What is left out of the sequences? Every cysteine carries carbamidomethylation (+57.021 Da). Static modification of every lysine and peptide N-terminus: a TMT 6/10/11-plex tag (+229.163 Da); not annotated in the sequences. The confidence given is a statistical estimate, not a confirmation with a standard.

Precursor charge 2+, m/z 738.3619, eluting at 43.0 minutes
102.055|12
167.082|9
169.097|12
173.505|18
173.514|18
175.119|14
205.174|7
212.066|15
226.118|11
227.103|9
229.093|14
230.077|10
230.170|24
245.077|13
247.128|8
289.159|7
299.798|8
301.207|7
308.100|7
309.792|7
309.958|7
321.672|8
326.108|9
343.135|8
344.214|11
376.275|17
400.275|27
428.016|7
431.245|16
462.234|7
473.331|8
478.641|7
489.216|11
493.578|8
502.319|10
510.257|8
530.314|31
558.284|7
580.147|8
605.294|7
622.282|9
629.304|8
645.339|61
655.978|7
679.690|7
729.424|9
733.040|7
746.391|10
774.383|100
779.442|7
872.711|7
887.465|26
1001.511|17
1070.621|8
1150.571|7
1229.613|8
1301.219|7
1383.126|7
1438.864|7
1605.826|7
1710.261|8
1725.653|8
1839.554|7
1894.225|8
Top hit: NSVDELNNNVE
Assignment confidence: confident
Alternatives: none
Modifications: only the fixed ones | Chemical formula: C57[13C]4H99N16[15N]O25 | Theoretical neutral mass: 1474.7103 Da | Precursor mass error: -0.7 ppm | Share of listed intensity explained: 41% | Protein: Fibrinogen beta chain (FGB, P02675) | Position in protein: 125-135 | Taxon: Homo sapiens
Peak identities:
- immonium E, 102.055
- whole tag, 230.170
- y2, 247.128
- int(NNN), 343.135
- b1, 344.214
- b2, 431.245
- a3, 502.319
- b3, 530.314
- b4, 645.339
- a5, 746.391
- b5, 774.383
- b6, 887.465
- b7, 1001.511

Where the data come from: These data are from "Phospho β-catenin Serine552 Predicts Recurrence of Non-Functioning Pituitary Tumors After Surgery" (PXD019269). The sample was obtained from Homo sapiens. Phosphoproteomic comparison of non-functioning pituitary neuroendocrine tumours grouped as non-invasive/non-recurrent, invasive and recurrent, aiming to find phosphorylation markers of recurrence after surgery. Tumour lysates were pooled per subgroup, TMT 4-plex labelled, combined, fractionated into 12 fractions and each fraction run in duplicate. Experimental condition: material: pituitary tumour tissue; clinical group: non-functioning pituitary tumour; extract: TiO2 phosphopeptide enrichment; tmt channels: non-invasive/non-recurrent (126), invasive (127, 129), recurrent (130); fraction: bRPLC fraction 3. The protease used was trypsin. Instrument: LTQ Orbitrap, HCD.